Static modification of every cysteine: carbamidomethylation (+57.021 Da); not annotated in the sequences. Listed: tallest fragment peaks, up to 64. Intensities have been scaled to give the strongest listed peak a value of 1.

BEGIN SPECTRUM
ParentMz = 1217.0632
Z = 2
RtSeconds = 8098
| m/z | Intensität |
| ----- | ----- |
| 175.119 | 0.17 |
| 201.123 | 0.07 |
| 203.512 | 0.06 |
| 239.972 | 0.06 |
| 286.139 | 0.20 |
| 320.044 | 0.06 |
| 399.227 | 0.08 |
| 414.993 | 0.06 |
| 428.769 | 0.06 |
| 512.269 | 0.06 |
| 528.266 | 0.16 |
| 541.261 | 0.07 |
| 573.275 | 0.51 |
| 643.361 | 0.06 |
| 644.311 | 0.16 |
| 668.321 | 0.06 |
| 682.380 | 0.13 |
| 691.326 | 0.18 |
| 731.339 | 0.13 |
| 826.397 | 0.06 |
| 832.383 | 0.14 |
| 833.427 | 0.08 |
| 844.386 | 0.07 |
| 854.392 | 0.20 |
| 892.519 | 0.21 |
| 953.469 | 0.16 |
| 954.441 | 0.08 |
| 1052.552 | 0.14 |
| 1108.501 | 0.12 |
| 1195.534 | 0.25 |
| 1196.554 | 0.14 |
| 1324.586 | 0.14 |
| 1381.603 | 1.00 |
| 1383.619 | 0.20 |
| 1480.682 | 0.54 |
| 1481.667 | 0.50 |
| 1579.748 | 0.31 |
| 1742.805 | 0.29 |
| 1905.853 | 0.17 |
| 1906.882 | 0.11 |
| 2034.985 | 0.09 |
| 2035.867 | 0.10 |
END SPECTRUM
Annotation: y1 at 175.119 | y4 at 573.275 | y5 at 644.311 | y6 at 731.339 | y7 at 832.383 | y9 at 1108.501 | y10 at 1195.534 | y11 at 1324.586 | y12 at 1381.603 | y13 at 1480.682 | y14 at 1579.748 | y15 at 1742.805 | y16 at 1905.853 | b3 at 286.139 | b4 at 399.227 | b5 at 528.266 | b6 at 691.326 | b7 at 854.392 | b8 at 953.469 | a2 at 201.123 | a7 at 826.397
Peptide call: DLGLEYYVVGESFETSAPWDR
Reliability: 99%
Modifications: none | Formula: C111H157N25O37 | Calculated monoisotopic mass: 2432.1172 Da | Explained intensity: 68% | Cleavages seen: 15 of 20 | Protein match: Alkylglycerone-phosphate synthase (Agps, A0A8C2LHC6) | Location: 528-548 | Organism: Cricetulus griseus

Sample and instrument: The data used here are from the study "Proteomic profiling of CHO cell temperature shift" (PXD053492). Material from Cricetulus griseus was analysed. Recorded for this sample: strain: CHO-K1 (monoclonal antibody producing); material: cells; medium: SFM-II; treatment: 37 °C (no shift). The proteins underwent trypsin digestion. Which instrument and fragmentation? Orbitrap Eclipse and HCD.